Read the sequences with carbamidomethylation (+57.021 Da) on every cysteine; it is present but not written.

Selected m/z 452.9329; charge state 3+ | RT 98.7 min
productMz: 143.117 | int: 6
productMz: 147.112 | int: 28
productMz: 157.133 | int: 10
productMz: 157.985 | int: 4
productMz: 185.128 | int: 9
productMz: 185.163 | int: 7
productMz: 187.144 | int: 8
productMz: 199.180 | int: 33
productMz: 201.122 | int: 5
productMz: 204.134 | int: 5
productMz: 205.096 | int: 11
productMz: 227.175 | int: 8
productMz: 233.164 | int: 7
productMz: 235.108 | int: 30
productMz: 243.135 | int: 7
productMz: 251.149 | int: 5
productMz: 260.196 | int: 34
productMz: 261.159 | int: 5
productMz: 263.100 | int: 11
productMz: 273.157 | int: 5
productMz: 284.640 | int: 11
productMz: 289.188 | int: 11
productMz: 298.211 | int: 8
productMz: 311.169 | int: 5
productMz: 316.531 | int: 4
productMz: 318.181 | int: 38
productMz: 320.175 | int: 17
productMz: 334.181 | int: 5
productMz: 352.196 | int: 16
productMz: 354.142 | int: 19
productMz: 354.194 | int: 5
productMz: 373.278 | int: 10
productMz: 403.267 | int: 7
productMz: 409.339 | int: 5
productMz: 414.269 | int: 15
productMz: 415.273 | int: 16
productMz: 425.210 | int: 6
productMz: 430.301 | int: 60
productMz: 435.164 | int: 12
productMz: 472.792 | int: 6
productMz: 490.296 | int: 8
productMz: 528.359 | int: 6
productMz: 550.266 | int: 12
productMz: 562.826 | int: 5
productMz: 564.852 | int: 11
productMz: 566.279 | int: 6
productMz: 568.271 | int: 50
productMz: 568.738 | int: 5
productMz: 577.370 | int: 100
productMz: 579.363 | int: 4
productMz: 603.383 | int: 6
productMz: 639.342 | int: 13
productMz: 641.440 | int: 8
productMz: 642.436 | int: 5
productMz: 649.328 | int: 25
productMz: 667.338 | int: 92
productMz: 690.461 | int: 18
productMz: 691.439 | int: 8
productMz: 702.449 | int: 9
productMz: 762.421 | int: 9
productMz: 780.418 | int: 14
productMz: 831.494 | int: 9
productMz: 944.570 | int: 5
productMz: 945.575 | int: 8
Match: TIHTDVLFGLLK
Match probability: 99%
Also possible: nothing close
Precursor error: -3.3 ppm
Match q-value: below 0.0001
Peaks accounted for:
- 577.370: y(5)
- 667.338: b(6)
- 430.301: y(4)
- 568.271: b(5)
- 318.181: int(LFG)
- 260.196: y(2)
- 199.180: int(LL-CO)
- 147.112: y(1)
- 649.328: b(6)-H2O
- 354.142: int(HTD)
- 352.196: b(3)
- 780.418: b(7)
- 639.342: a(6)
- 550.266: b(5)-H2O
- 205.096: int(FG)
- 289.188: y(5)²⁺
- 284.640: b(5)²⁺
- 373.278: y(3)
- 227.175: int(LL)
- 187.144: y(3)²⁺
- 233.164: int(LF-CO)
- 261.159: int(LF)
- 562.826: y(10)-H2O²⁺
- 251.149: int(IH)

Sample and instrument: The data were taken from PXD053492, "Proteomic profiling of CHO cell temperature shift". Sample: Cricetulus griseus. Experimental condition: strain: CHO-K1 (monoclonal antibody producing); material: cells; medium: SFM-II; treatment: temperature shift to 31 °C. Proteins were proteolysed with trypsin. Spectra were acquired by HCD fragmentation; the instrument was Orbitrap Eclipse.